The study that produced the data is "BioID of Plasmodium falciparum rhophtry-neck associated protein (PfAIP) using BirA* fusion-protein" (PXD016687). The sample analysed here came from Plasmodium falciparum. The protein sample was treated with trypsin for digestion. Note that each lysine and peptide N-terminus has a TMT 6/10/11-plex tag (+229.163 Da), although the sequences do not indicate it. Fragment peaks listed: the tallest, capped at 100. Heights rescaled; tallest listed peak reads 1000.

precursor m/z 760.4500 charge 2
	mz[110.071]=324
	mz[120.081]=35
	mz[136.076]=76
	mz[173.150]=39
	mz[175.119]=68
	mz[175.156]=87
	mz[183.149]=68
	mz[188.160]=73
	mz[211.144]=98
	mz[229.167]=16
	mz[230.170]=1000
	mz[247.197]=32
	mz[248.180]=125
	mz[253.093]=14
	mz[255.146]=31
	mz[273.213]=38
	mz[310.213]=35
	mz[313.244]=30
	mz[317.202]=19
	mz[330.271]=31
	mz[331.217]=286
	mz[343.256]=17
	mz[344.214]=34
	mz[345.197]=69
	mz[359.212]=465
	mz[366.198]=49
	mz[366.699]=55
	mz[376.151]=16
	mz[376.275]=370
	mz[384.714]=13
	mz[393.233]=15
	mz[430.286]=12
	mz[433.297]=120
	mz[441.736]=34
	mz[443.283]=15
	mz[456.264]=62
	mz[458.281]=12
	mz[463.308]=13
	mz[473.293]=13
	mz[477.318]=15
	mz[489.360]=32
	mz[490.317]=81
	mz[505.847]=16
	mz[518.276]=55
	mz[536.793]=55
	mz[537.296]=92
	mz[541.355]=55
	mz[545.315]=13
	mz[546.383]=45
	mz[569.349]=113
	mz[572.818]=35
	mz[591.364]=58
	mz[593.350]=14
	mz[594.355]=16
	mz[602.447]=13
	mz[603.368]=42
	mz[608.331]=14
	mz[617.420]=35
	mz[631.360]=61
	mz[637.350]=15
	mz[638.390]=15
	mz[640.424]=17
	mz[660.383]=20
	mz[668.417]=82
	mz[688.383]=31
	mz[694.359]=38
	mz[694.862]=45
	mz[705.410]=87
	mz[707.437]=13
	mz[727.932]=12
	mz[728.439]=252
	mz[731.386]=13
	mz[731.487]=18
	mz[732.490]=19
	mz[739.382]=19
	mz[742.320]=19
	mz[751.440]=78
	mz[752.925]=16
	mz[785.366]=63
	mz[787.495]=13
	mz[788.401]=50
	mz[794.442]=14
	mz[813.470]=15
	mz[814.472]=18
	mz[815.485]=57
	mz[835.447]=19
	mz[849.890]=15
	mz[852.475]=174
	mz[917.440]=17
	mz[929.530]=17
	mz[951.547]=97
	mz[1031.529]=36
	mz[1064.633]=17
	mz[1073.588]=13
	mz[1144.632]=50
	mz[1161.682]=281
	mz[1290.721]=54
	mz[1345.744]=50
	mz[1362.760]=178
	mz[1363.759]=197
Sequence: EPIVFNTNK [secure, 99%]
Modified residues: only the fixed ones
Chemical formula: C64[13C]8H116N14[15N]2O19
Monoisotopic mass: 1518.8812 Da
Precursor mass error: +2.8 ppm
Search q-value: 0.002
Protein: Signal peptide peptidase (SPP, C0KWV2)
Protein positions: 161-169
Measured neutral mass: 1518.885 Da
Order not fixed by the main ion series: none
Assigned peaks:
immonium F: 120.081
cleaved tag: 230.170
internal PIV: 310.213
a1: 331.217
b1: 359.212
y1: 376.275
b2: 456.264
y2-NH3: 473.293
y2: 490.317
a3: 541.355
b3: 569.349
y3: 591.364
a4: 640.424
b4: 668.417
y4-NH3: 688.383
y4: 705.410
precursor-H2O^2: 751.440
a5: 787.495
b5: 815.485
y5-NH3: 835.447
y5: 852.475
b6: 929.530
y6: 951.547
y7: 1064.633
y8: 1161.682